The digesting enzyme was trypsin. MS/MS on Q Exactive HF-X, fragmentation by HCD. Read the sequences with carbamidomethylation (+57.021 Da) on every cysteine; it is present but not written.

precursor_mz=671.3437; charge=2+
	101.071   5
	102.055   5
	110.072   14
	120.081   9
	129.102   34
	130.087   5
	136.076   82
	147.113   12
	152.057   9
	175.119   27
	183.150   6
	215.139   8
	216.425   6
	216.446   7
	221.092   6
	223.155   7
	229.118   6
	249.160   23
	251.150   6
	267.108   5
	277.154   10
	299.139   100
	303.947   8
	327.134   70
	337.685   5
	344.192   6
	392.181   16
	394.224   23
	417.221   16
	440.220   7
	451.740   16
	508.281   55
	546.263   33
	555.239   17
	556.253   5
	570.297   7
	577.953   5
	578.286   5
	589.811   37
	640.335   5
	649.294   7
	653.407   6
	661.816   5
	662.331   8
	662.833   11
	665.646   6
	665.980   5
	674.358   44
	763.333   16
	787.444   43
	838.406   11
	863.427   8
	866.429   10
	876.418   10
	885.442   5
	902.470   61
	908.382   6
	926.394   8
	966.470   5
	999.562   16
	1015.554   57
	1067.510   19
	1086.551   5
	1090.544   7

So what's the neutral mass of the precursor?
(m/z − 1.00728) × 2 = 1340.673 Da.

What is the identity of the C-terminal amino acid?
Arginine, symbol R.

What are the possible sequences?
YYLDLKENQR [firm, 99%]

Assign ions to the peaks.
175.12,y1 +R
417.22,y3 +NQ
546.26,y4 +E
674.36,y5 +K
337.69,y5++
787.44,y6 +L
394.22,y6++
902.47,y7 +D
451.74,y7++
1015.55,y8 +L
508.28,y8++
589.81,y9++ +Y
327.13,b2 +YY
440.22,b3 +L
885.44,y7-NH3
299.14,a2
662.83,precursor-NH3++
229.12,LD internal
249.16,YL-CO internal
277.15,YL internal
392.18,YLD internal
101.07,Q immonium
102.06,E immonium
136.08,Y immonium